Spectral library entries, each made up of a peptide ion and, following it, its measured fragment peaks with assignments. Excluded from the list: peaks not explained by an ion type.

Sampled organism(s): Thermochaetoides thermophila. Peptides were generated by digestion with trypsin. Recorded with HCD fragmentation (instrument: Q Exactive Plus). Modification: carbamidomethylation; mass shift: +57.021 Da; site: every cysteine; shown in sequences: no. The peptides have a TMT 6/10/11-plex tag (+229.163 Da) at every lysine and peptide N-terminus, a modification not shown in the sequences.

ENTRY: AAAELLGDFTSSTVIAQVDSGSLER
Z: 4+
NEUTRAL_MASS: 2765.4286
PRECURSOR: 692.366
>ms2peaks
1273.674 | 0.07 "y12"
1174.604 | 0.24 "y11"
1061.520 | 0.36 "y10"
990.484 | 0.26 "y9"
973.456 | 0.05 "y9-NH3"
970.539 | 0.30 "b8"
862.424 | 0.33 "y8"
855.517 | 0.12 "b7"
837.509 | 0.09 "b7-H2O"
798.491 | 0.17 "b6"
763.357 | 0.49 "y7"
685.407 | 1.00 "b5"
657.412 | 0.06 "a5"
648.330 | 0.31 "y6"
572.323 | 0.70 "b4"
561.297 | 0.11 "y5"
443.281 | 0.07 "b3"
286.139 | 0.06 "internal-LGD"
249.122 | 0.04 "internal-FT"
230.170 | 0.06 "tag ion"
200.102 | 0.06 "internal-AQ"
175.118 | 0.10 "y1"
120.080 | 0.37 "immonium F"
END
ID confidence: 99%

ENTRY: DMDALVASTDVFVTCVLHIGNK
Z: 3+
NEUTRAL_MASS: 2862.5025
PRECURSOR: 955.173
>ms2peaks
1494.731 | 0.12 "b12"
1347.663 | 0.26 "b11"
1270.714 | 0.29 "y9"
1248.600 | 0.28 "b10"
1169.661 | 0.15 "y8"
1103.051 | 0.20 "b18++ isotope"
1102.547 | 0.13 "b18++"
1032.521 | 0.13 "b8"
1009.634 | 0.15 "y7"
949.496 | 0.17 "precursor-NH3+++"
945.487 | 0.42 "b7"
910.564 | 0.34 "y6"
874.452 | 0.70 "b6"
797.482 | 0.58 "y5"
775.386 | 0.47 "b5"
662.301 | 0.20 "b4"
660.423 | 0.55 "y4"
635.857 | 0.14 "y9++"
591.264 | 0.20 "b3"
547.339 | 1.00 "y3"
490.317 | 0.12 "y2"
399.244 | 0.18 "y5++"
376.274 | 0.24 "y1"
375.149 | 0.14 "internal-ASTD"
251.150 | 0.13 "internal-LH"
230.169 | 0.21 "tag ion"
120.080 | 0.15 "immonium F"
110.071 | 0.21 "immonium H"
END
ID confidence: 99%

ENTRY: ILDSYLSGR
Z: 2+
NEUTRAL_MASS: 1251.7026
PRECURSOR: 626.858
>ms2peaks
1078.592 | 0.09 "b8"
1060.581 | 0.03 "b8-H2O"
1021.576 | 0.13 "b7"
1003.560 | 0.03 "b7-H2O"
934.544 | 0.27 "b6"
910.461 | 0.57 "y8"
906.548 | 0.04 "a6"
821.459 | 0.55 "b5"
803.450 | 0.06 "b5-H2O"
797.378 | 0.20 "y7"
793.464 | 0.11 "a5"
682.350 | 1.00 "y6"
664.339 | 0.04 "y6-H2O"
658.396 | 0.30 "b4"
640.384 | 0.04 "b4-H2O"
617.852 | 0.22 "precursor-H2O++"
595.318 | 0.04 "y5"
571.364 | 0.68 "b3"
456.338 | 0.13 "b2"
432.257 | 0.05 "y4"
415.225 | 0.04 "y4-NH3"
343.253 | 0.33 "b1"
319.171 | 0.05 "y3"
315.258 | 0.20 "a1"
302.145 | 0.17 "y3-NH3"
232.140 | 0.04 "y2"
230.170 | 0.54 "tag ion"
215.113 | 0.11 "y2-NH3"
175.119 | 0.24 "y1"
158.092 | 0.14 "y1-NH3"
136.075 | 0.14 "immonium Y"
112.087 | 0.05 "immonium R-NH3"
END
ID confidence: 99%

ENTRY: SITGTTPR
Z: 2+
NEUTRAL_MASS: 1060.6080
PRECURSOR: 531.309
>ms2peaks
790.450 | 0.84 "b6"
772.437 | 0.23 "b6-H2O"
762.455 | 0.19 "a6"
745.420 | 0.27 "y7"
689.402 | 0.59 "b5"
671.393 | 0.17 "b5-H2O"
661.409 | 0.15 "a5"
632.335 | 0.26 "y6"
588.352 | 0.19 "b4"
522.306 | 0.45 "precursor-H2O++"
430.286 | 0.18 "b2"
317.201 | 0.35 "b1"
272.171 | 0.24 "y2"
255.144 | 0.83 "y2-NH3"
230.170 | 1.00 "tag ion"
175.118 | 0.73 "y1"
158.092 | 0.12 "y1-NH3"
112.087 | 0.15 "immonium R-NH3"
END
ID confidence: 99%

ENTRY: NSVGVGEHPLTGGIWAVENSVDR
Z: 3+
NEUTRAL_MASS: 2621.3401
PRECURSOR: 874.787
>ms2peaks
1613.825 | 0.18 "y15"
1516.773 | 0.07 "y14"
1403.688 | 0.36 "y13"
1302.641 | 0.30 "y12"
1245.619 | 0.11 "y11"
1188.596 | 0.07 "y10"
1075.514 | 0.43 "y9"
1009.524 | 0.51 "b8"
981.530 | 0.17 "a8"
952.514 | 0.03 "b17++"
902.980 | 0.07 "b16++"
889.433 | 0.24 "y8"
872.466 | 1.00 "b7"
868.782 | 0.06 "precursor-H2O+++"
867.450 | 0.08 "y16-H2O++ isotope"
866.942 | 0.06 "y16-H2O++"
844.471 | 0.15 "a7"
818.399 | 0.14 "y7"
807.418 | 0.08 "y15++"
798.910 | 0.05 "y15-NH3++"
798.410 | 0.04 "y15-H2O++"
774.421 | 0.13 "b14++"
743.424 | 0.18 "b6"
719.330 | 0.10 "y6"
717.879 | 0.23 "b13++"
689.367 | 0.06 "b12++"
686.402 | 0.18 "b5"
680.364 | 0.03 "b12-H2O++"
660.856 | 0.06 "b11++"
658.409 | 0.04 "a5"
651.852 | 0.11 "b11-H2O++"
610.334 | 0.17 "b10++"
590.288 | 0.10 "y5"
587.334 | 0.14 "b4"
553.792 | 0.13 "b9++"
539.319 | 0.05 "internal-PLTGGI"
530.313 | 0.09 "b3"
505.266 | 0.52 "b8++"
496.261 | 0.03 "b8-H2O++"
431.243 | 0.05 "b2"
426.233 | 0.05 "internal-PLTGG"
344.212 | 0.04 "b1"
312.190 | 0.04 "internal-PLT"
294.180 | 0.03 "internal-PLT-H2O"
235.118 | 0.05 "internal-HP"
230.170 | 0.07 "tag ion"
211.144 | 0.07 "internal-PL"
183.149 | 0.12 "internal-PL-CO"
175.118 | 0.17 "y1"
159.091 | 0.03 "immonium W"
110.071 | 0.47 "immonium H"
END
ID confidence: 99%